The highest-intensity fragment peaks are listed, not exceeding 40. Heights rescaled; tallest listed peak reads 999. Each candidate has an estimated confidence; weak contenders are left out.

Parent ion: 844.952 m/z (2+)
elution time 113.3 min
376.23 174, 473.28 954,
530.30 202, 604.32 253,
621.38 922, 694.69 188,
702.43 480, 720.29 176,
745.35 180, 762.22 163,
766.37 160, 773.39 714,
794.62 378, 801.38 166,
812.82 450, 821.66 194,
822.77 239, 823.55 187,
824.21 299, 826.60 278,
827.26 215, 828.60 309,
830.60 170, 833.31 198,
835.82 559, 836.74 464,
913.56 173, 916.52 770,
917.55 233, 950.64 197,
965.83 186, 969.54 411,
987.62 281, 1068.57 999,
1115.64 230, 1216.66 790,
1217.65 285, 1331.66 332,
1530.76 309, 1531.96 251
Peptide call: [TMT6plex]-QDTQAPVVPYWR
Estimated confidence: 99%
Modifications: a TMT 6/10/11-plex tag on the N-terminus; Molecular formula: C75[13C]4H118N19[15N]O21; Monoisotopic mass: 1687.8885 Da; Share of listed intensity explained: 61%; Backbone bonds with an ion: 7 of 11; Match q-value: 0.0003; Species: Homo sapiens; Neutral mass: 1687.889 Da
Identified fragments:
376.23 174 "?", 473.28 954 "b2",
530.30 202 "?", 604.32 253 "y4-NH3",
621.38 922 "y4", 694.69 188 "?",
702.43 480 "b4 or y5-H2O", 720.29 176 "y5",
745.35 180 "a5", 762.22 163 "?",
766.37 160 "?", 773.39 714 "b5",
794.62 378 "?", 801.38 166 "?",
812.82 450 "?", 821.66 194 "?",
822.77 239 "?", 823.55 187 "?",
824.21 299 "?", 826.60 278 "?",
827.26 215 "?", 828.60 309 "?",
830.60 170 "?", 833.31 198 "?",
835.82 559 "precursor-H2O(2+)", 836.74 464 "?",
913.56 173 "?", 916.52 770 "y7",
917.55 233 "y7 M+1", 950.64 197 "?",
965.83 186 "?", 969.54 411 "b7",
987.62 281 "y8", 1068.57 999 "b8",
1115.64 230 "y9", 1216.66 790 "y10",
1217.65 285 "y10 M+1", 1331.66 332 "y11",
1530.76 309 "?", 1531.96 251 "?"

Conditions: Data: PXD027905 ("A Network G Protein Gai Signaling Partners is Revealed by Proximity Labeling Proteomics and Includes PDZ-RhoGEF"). Organism: Homo sapiens. Cleaved with trypsin. How were the spectra acquired? On Orbitrap Fusion, using CID. MS2 resolution: low (0.5 m/z tolerance).